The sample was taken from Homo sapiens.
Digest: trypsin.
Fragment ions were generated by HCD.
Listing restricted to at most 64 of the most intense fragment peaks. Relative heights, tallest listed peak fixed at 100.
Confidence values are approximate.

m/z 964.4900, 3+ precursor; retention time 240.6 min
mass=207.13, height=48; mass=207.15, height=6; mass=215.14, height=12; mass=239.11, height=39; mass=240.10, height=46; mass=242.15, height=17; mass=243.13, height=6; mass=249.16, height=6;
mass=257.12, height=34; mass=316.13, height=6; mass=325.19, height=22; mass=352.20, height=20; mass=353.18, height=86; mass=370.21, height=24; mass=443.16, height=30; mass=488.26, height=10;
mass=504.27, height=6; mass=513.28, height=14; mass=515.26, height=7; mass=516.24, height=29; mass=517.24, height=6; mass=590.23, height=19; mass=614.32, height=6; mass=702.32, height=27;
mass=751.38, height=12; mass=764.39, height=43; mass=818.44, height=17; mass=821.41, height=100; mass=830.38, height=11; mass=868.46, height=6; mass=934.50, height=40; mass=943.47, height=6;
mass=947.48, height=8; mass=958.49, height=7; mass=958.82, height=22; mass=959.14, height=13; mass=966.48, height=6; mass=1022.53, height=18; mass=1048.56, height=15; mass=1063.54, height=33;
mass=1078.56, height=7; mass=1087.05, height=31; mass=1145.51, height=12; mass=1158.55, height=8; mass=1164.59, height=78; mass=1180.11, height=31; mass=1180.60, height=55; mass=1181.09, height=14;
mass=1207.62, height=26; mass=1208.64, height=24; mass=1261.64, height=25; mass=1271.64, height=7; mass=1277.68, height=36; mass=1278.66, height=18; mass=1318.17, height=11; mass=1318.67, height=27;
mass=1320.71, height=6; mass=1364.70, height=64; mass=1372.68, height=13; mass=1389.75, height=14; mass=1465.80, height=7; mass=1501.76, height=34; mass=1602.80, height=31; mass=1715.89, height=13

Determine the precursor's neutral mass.
In daltons, 2890.448, from (m/z − 1.00728) × 3.

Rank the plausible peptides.
QQLYWELSQLTHSITELGPYTLDR (99%)

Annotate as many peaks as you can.
504.27 (y4); 764.39 (y6); 821.41 (y7); 934.50 (y8); 1063.54 (y9); 1164.59 (y10); 1277.68 (y11); 1364.70 (y12); 1501.76 (y13); 751.38 (y13^2); 1602.80 (y14); 1715.89 (y15); 1022.53 (y18^2); 1087.05 (y19^2); 1180.11 (y20^2); 1261.64 (y21^2); 1318.17 (y22^2); 257.12 (b2); 370.21 (b3); 239.11 (b2-H2O); 240.10 (b2-NH3); 352.20 (b3-H2O); 353.18 (b3-NH3); 515.26 (b4-H2O); 516.24 (b4-NH3); 702.32 (b5-NH3); 830.38 (b6-H2O); 943.47 (b7-H2O); 1158.55 (b9-H2O); 1271.64 (b10-H2O); 1372.68 (b11-H2O); 958.49 (precursor-H2O^3); 958.82 (precursor-NH3^3); 215.14 (int LT); 242.15 (int QL); 243.13 (int EL); 316.13 (int WE); 1180.60 (y20^2 13C); 1318.67 (y22^2 13C)

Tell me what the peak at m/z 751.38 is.
The peak at m/z 751.38 is the ion y13^2, which here means the last 13 residues (HSITELGPYTLDR), charge 2+.

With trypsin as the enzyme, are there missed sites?
No.

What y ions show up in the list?
y4, y6, y7, y8, y9, y10, y11, y12, y13, y14, y15, y18, y19, y20, y21 and y22.